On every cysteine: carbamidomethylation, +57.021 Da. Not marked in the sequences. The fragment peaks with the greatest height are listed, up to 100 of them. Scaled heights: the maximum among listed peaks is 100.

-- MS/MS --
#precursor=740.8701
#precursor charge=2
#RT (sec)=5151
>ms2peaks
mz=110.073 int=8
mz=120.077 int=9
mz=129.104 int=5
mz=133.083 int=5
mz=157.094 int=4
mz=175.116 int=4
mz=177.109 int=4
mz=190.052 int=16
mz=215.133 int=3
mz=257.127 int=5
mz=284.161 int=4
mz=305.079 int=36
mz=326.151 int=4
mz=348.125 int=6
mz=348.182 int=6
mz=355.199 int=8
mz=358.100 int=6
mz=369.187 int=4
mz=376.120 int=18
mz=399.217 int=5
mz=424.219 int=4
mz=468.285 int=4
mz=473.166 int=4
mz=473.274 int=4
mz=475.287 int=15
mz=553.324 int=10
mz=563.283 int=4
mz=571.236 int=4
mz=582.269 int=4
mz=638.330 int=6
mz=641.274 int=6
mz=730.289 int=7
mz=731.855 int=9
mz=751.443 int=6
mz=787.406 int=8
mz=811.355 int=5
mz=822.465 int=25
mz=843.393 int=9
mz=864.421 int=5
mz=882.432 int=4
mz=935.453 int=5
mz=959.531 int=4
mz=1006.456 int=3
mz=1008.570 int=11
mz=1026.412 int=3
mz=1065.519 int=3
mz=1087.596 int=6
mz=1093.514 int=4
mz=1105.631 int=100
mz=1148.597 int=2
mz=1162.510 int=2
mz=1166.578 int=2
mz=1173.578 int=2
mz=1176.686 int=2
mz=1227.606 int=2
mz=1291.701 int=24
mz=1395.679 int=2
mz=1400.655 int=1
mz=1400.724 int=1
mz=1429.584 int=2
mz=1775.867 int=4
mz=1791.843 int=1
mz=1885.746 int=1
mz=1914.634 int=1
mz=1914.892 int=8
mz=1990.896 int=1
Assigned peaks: 475.287: y4 | 751.443: y6 | 822.465: y7 | 1008.570: y9 | 1105.631: y10 | 553.324: y10 2+ | 1291.701: y12 | 190.052: b1 | 305.079: b2 | 376.120: b3 | 473.166: b4 | 843.393: b8 | 1006.456: b9 | 1087.596: y10-H2O | 358.100: b3-H2O | 348.125: a3 | 731.855: prec-H2O 2+ | 284.161: PSV internal | 355.199: APSV internal | 468.285: PSVAL internal
Call: (ac)-M(ox)DAPSVALYSQLK
Estimated confidence: very strong
Next best: nothing close
Calculated mass: 1479.7279 Da
Cleavages seen: 8 of 12
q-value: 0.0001

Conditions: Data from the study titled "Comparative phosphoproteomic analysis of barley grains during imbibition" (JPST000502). Sample details: organism: Hordeum vulgare; strain: Golden Promise; material: embryo; extract: phosphopeptide enrichment (HAMMOC, titania). Digestion of the proteins employed trypsin. Recorded on TripleTOF 5600.